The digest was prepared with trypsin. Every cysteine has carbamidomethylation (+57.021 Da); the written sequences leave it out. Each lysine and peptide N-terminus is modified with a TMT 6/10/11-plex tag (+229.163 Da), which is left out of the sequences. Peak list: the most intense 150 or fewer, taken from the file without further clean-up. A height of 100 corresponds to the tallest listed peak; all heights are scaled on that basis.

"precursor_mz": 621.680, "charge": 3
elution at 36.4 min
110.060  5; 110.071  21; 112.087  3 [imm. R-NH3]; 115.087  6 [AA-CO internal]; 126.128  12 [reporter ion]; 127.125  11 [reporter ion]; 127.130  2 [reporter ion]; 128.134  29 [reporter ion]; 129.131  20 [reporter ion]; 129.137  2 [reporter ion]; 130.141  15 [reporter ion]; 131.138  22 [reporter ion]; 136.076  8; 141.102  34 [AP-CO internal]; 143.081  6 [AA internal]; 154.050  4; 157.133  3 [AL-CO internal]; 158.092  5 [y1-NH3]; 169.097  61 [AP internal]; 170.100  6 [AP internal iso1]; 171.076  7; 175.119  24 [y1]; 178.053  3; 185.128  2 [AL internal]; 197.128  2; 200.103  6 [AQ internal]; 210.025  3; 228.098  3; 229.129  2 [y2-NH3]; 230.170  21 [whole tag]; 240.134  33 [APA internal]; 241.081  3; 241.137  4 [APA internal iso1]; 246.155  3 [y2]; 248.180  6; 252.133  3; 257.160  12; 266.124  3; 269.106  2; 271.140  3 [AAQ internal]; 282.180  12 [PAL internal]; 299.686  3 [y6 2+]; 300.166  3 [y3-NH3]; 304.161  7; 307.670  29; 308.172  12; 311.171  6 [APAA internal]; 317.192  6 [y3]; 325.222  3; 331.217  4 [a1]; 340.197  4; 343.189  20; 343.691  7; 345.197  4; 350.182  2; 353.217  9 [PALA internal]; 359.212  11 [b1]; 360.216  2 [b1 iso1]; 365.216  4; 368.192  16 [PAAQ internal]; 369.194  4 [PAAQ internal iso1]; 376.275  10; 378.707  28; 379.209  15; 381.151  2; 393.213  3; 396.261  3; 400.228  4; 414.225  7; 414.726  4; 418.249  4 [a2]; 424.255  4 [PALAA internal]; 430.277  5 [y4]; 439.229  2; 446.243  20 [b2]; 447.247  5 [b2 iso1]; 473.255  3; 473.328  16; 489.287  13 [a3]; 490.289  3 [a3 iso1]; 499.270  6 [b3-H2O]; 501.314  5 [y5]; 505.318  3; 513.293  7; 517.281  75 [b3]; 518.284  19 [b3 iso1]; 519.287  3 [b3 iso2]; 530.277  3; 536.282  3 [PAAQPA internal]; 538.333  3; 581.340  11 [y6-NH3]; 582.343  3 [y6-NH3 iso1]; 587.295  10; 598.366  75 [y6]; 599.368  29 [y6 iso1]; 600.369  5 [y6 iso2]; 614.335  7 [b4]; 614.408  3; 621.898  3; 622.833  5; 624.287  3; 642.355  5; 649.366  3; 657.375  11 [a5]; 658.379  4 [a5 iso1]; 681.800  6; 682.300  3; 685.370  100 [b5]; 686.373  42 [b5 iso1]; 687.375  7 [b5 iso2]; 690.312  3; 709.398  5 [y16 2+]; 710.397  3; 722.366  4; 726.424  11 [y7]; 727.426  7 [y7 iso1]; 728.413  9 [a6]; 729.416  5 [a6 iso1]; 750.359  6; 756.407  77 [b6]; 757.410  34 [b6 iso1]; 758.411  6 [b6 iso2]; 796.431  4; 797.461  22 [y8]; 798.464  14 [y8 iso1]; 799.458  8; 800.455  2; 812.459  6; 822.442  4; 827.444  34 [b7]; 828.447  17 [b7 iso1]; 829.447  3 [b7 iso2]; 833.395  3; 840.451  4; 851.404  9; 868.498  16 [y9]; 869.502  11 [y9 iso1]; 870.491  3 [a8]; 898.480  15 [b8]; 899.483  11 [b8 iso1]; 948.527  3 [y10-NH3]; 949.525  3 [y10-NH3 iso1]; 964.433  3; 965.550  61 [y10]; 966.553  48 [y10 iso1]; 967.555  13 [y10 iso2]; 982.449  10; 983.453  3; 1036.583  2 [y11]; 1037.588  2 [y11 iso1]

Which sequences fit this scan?
ESAPAAAAPAAQPALAAR (99%)

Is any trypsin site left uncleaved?
There are none.

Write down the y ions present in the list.
y1, y2, y3, y4, y5, y6, y7, y8, y9, y10, y11 and y16.

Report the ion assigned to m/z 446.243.
m/z 446.243 = b2; the first 2 residues (ES), charge 1+.